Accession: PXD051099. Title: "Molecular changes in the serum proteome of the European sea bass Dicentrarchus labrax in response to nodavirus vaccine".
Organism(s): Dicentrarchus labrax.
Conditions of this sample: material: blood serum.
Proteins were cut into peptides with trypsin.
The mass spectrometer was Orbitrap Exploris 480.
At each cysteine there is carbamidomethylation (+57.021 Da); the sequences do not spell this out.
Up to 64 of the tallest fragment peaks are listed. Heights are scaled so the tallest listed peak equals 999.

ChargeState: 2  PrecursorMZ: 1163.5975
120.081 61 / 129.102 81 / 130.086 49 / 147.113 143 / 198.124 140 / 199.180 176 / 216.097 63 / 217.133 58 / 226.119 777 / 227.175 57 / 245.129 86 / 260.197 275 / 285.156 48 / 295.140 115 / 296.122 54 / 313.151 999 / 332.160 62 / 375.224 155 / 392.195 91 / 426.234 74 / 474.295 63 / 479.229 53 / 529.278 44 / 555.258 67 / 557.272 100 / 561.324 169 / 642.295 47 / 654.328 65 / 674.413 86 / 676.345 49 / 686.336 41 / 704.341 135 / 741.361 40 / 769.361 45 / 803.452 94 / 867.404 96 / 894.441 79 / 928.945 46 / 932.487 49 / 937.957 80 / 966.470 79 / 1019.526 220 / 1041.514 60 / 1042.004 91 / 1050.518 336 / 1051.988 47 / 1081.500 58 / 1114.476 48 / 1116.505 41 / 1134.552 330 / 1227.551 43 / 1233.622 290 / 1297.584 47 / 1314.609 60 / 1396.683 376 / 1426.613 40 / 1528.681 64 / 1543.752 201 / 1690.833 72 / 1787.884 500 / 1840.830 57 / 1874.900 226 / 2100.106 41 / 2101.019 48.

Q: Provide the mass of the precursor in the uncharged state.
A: 2325.180 Da, calculated as (m/z − 1.00728) × 2.

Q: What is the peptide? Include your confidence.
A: LIPQSPFFYVDSEELSVDIK (confidence 0.99)

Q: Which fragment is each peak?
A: 120.081 [immonium F], 129.102 [y1-H2O], 130.086 [y1-NH3], 147.113 [y1], 198.124 [internal PQ-CO], 199.180 [a2], 216.097 [internal QS], 217.133 [internal PF-CO], 226.119 [internal PQ], 227.175 [b2], 245.129 [internal PF], 260.197 [y2], 295.140 [internal PQS-H2O], 313.151 [internal PQS], 332.160 [internal SPF], 375.224 [y3], 392.195 [internal PFF], 426.234 [internal IPQS], 474.295 [y4], 479.229 [internal SPFF], 555.258 [internal PFFY], 557.272 [internal FFYV], 561.324 [y5], 654.328 [internal PFFYV], 674.413 [y6], 704.341 [internal PQSPFF], 769.361 [internal PFFYVD], 803.452 [y7], 894.441 [y15++], 928.945 [y16-H2O++], 932.487 [y8], 937.957 [y16++], 1019.526 [y9], 1041.514 [y18-H2O++], 1042.004 [y18-NH3++], 1050.518 [y18++], 1134.552 [y10], 1233.622 [y11], 1396.683 [y12], 1543.752 [y13], 1690.833 [y14], 1787.884 [y15], 1874.900 [y16]

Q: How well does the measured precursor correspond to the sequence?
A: Calculated m/z: 1163.5963; error: +1.0 ppm.